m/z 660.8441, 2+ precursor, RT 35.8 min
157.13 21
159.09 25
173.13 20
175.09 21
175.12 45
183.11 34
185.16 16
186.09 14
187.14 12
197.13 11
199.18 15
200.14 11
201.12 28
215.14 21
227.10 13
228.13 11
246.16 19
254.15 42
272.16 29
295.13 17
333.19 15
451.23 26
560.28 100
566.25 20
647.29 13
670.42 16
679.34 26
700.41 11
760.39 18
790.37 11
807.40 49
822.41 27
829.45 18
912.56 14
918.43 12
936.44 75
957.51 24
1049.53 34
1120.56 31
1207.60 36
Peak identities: 175.12 = y1 | 451.23 = y3 | 566.25 = y4 | 679.34 = y5 | 807.40 = y6 | 936.44 = y7 | 1049.53 = y8 | 1120.56 = y9 | 1207.60 = y10 | 201.12 = b2 | 272.16 = b3 | 790.37 = y6-17 | 918.43 = y7-18 | 183.11 = b2-18 | 254.15 = b3-18 | 173.13 = a2
Matches:
  ISALEQLDFER (prob. 99%)
Modified residues: none | Share of listed intensity explained: 52% | Residues whose order the peaks leave open: F9-E10

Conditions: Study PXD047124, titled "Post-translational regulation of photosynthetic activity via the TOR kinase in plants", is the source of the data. Species sampled: Nicotiana benthamiana. Conditions of this sample: material: leaf; treatment: biotin labelling; time: 2 h; extract: streptavidin enrichment of biotinylated proteins. Enzymatic digestion was performed using trypsin. These are HCD spectra acquired on Q Exactive.